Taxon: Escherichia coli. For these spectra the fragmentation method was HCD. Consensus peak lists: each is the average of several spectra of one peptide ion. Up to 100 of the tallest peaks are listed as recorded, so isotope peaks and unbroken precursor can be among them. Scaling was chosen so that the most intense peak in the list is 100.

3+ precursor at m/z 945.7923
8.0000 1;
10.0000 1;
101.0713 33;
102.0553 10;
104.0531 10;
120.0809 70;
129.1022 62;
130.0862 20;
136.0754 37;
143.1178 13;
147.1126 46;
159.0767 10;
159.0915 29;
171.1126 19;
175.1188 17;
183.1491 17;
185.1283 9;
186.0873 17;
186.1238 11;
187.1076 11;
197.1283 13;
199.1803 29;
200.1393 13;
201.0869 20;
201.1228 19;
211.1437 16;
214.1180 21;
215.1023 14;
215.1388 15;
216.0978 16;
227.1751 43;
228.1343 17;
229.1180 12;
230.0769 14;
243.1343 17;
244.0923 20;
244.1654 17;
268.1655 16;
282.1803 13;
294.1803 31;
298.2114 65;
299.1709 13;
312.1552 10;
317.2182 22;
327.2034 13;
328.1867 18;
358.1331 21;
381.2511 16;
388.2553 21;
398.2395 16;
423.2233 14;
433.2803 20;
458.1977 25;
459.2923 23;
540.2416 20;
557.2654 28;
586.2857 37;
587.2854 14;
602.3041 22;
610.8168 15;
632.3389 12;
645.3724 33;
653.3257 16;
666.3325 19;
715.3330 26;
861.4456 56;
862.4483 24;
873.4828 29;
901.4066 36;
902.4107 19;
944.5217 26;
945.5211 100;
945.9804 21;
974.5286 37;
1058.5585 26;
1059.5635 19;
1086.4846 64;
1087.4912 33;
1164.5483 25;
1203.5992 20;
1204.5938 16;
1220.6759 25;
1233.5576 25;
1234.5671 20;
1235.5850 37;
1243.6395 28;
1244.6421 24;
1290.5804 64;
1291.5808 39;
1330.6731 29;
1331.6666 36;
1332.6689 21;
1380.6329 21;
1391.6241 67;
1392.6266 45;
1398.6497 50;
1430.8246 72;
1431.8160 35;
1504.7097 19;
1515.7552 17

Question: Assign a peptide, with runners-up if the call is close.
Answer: LGFKGETQINDQLTGFGQWEYEFK
Est. probability: 0.99
Alternative assignments: nothing close

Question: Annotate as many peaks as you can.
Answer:
147.1126  y1
294.1803  y2
423.2233  y3
586.2857  y4
715.3330  y5
901.4066  y6
1086.4846  y8
1233.5576  y9
1290.5804  y10
1391.6241  y11
1504.7097  y12
171.1126  b2
632.3389  b6
861.4456  b8
974.5286  b9
1203.5992  b11
602.3041  b11++
1331.6666  b12
666.3325  b12++
129.1022  y1-H2O
130.0862  y1-NH3
143.1178  a2
358.1331  int(NDQ)
101.0713  Imm-Q
102.0553  Imm-E
120.0809  Imm-F
136.0754  Imm-Y
159.0915  Imm-W
587.2854  y4 iso1
862.4483  b8 iso1
902.4107  y6 iso1
1087.4912  y8 iso1
1204.5938  b11 iso1
1234.5671  y9 iso1
1291.5808  y10 iso1
1332.6689  b12 iso1
1392.6266  y11 iso1

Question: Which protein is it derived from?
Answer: Putative outer membrane porin protein NmpC (nmpC, P21420), residues 61 to 84.